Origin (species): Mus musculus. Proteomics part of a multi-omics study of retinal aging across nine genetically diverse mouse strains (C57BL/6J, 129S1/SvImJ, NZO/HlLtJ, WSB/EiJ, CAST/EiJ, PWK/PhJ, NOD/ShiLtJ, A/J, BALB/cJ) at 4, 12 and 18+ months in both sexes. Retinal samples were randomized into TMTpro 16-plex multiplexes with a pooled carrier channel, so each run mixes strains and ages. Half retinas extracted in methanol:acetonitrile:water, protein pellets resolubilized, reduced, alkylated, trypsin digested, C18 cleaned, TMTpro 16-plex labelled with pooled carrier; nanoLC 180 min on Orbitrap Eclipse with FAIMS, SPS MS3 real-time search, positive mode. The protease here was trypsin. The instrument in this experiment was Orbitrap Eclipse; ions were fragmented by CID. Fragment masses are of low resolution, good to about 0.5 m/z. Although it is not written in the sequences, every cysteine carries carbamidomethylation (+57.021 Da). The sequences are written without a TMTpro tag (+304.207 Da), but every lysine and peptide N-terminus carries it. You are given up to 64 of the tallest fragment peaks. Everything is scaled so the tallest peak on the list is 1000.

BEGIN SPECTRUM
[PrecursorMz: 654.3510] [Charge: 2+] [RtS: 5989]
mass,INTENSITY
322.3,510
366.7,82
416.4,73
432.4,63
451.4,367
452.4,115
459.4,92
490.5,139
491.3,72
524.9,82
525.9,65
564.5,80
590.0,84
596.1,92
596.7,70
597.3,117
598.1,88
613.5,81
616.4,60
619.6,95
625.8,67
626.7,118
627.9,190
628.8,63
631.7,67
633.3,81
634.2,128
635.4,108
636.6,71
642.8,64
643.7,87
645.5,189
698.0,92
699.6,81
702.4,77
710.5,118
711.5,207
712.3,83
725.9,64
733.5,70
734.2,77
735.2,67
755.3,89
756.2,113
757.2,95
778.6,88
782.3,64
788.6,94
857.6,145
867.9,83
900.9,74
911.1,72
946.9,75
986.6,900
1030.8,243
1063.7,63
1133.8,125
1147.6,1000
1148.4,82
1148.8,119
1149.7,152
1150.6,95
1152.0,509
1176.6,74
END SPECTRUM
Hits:
1) YELFEFR [0.80]
2) EYLEFFR [0.15]
More than one peptide fits the precursor and some of the fragments.
Measured neutral mass: 1306.687 Da
Assigned peaks (best match): y2 (322.3); y3 (451.4); y3 13C (452.4); parent-H2O++ (645.5); b3 (710.5); y5 (711.5); y5 13C (712.3); b4 (857.6); b5 (986.6); b6 (1133.8)